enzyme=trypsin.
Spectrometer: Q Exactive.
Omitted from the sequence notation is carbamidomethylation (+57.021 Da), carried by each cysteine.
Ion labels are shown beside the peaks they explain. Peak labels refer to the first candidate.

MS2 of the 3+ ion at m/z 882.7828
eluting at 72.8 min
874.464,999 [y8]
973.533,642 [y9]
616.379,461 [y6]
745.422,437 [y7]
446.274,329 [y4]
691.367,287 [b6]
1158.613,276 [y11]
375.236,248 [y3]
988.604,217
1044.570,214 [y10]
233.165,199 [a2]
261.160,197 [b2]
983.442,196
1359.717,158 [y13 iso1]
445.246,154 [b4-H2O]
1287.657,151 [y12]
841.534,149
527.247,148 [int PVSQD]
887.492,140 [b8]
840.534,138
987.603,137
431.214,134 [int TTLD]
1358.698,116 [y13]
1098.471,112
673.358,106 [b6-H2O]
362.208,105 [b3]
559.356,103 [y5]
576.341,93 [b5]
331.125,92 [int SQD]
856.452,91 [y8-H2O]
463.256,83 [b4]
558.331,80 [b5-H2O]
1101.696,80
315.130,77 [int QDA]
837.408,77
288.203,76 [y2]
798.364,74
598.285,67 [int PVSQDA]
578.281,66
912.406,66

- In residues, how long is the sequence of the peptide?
  Peptide length = 25 residues.

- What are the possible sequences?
  IFTTLDPVSQDAAENAVEEGIASLR
Chance of being right: 0.99

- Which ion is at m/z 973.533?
  Identity of m/z 973.533: y9 - the last 9 residues (VEEGIASLR), charge 1+.